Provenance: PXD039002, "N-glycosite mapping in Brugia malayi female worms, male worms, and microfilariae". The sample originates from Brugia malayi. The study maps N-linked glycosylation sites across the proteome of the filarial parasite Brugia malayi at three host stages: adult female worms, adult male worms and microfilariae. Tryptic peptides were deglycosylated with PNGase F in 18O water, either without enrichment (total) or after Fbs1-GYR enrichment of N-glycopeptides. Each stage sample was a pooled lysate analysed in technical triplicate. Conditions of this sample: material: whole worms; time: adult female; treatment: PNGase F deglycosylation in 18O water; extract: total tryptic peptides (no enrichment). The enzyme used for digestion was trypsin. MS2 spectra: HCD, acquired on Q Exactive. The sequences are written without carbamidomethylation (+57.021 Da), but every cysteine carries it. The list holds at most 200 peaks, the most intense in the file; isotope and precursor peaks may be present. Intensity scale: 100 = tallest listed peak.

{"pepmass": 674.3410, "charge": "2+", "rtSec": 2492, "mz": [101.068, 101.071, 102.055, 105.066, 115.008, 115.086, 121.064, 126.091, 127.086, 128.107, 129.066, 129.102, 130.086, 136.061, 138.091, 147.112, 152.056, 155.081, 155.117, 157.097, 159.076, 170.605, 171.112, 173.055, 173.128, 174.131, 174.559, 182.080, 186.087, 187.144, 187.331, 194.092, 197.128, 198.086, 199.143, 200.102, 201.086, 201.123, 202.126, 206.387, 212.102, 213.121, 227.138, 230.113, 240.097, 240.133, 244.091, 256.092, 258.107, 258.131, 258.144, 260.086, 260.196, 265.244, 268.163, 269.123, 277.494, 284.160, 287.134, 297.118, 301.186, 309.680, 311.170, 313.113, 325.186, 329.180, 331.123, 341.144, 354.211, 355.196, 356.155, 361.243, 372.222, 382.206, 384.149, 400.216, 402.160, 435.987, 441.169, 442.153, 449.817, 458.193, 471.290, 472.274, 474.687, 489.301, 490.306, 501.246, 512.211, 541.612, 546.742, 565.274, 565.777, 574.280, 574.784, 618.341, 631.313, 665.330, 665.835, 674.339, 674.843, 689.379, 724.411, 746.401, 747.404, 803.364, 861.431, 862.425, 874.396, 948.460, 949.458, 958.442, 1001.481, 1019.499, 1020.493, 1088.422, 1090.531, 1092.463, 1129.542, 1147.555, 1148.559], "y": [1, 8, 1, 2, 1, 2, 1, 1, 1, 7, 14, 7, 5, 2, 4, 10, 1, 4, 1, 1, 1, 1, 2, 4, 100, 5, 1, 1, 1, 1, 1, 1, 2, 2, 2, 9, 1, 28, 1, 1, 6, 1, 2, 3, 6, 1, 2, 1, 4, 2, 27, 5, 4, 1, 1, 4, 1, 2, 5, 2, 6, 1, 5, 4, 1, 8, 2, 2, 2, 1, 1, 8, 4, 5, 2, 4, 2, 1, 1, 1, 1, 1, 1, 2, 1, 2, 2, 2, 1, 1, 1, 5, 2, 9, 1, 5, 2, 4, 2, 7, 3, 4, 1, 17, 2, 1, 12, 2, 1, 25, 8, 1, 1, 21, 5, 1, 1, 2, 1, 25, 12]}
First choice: SIGAASDGAEQTLK, 99%
Calculated monoisotopic mass: 1346.6678 Da; Precursor error: -0.2 ppm; Intensity explained: 82%; Backbone bonds with an ion: 12 of 13; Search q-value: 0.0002; Protein: Proteasome subunit alpha type (bma-pas-5, A0A0K0IYH9); Observed mass: 1346.667 Da; Order not shown by the fragments: S1-I2
Matched peaks: 173.128 = a2, 201.123 = b2, 258.144 = b3, 1147.555 = y12, 948.460 = y9, 1019.499 = y10, 746.401 = y7, 129.066 = internal-GA, 861.431 = y8, 1148.559 = y12 iso1, 147.112 = y1, 574.280 = y12^2, 200.102 = internal-GAA, 101.071 = imm(Q), 949.458 = y9 iso1, 361.243 = y3, 329.180 = b4, 129.102 = y1-18, 674.339 = precursor^2, 301.186 = a4, 240.097 = internal-EQ-18, 212.102 = internal-QT-18, 174.131 = a2 iso1, 130.086 = y1-17, 618.341 = y5, 287.134 = internal-GAAS, 382.206 = b5-18, 311.170 = b4-18, 260.086 = internal-SDG, 565.274 = y12-18^2, 258.107 = internal-EQ, 689.379 = y6, 260.196 = y2, 400.216 = b5, 173.055 = internal-DG, 372.222 = a5, 665.330 = precursor-18^2, 230.113 = internal-QT, 674.843 = precursor^2 iso1, 171.112 = internal-IG, 747.404 = y7 iso1, 665.835 = precursor-18^2 iso1, 489.301 = y4, 501.246 = y10-18^2, 331.123 = internal-ASDG, 565.777 = y12-18^2 iso1, 472.274 = y4-17, 244.091 = internal-DGA, 471.290 = y4-18, 574.784 = y12^2 iso1, 1129.542 = y12-18, 240.133 = b3-18, 1001.481 = y10-18, 159.076 = internal-AS, 1090.531 = y11, 202.126 = b2 iso1, 201.086 = internal-AE, 102.055 = imm(E)